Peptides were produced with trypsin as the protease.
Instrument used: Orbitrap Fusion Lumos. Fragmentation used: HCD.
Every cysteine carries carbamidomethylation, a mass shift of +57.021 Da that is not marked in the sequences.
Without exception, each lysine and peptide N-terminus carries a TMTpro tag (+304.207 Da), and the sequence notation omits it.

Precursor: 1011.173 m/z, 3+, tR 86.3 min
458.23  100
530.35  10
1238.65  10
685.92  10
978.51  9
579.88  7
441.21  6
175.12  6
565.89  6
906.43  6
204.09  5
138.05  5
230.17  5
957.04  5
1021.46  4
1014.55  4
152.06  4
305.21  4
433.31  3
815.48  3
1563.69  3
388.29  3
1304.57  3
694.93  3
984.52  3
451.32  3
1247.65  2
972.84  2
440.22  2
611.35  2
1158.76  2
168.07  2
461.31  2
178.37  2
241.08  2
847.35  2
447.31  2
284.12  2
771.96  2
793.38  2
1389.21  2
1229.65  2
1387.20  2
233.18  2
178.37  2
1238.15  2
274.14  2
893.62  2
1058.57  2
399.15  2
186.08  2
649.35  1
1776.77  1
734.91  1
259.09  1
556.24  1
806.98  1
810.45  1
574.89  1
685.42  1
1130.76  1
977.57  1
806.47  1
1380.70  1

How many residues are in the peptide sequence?
The peptide has 22 residues.

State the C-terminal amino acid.
Arginine (R)

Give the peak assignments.
  175.12 y1 +R
  458.23 y4 +PGE
  906.43 y8
  1021.46 y9 +D
  1304.57 y12 +PAD
  1563.69 y15 +TAS
  461.31 b1 +R
  893.62 b2 +K
  447.31 b2^2+
  734.91 b7^2+
  440.22 y4-H2O
  441.21 y4-NH3
  556.24 y5-NH3
  530.35 b4-H3PO4^2+
  1158.76 b5-H3PO4
  579.88 b5-H3PO4^2+
  685.92 b7-H3PO4^2+
  771.96 b9-H3PO4^2+
  815.48 b10-H3PO4^2+
  957.04 b13-H3PO4^2+
  1014.55 b14-H3PO4^2+
  1238.65 b18-H3PO4^2+
  978.51 prec-H3PO4^3+
  284.12 internal PAD
  399.15 internal PADD
  305.21 tag ion

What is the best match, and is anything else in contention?
RKPS[Phospho]VPDTASPADDSFVDPGER (prob. 99%)

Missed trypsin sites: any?
The peptide has 1, after R1.

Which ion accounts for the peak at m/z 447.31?
The ion observed at m/z 447.31 is b2^2+. It represents the first 2 residues (RK), charge 2+.

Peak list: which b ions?
b1, b2 and b7.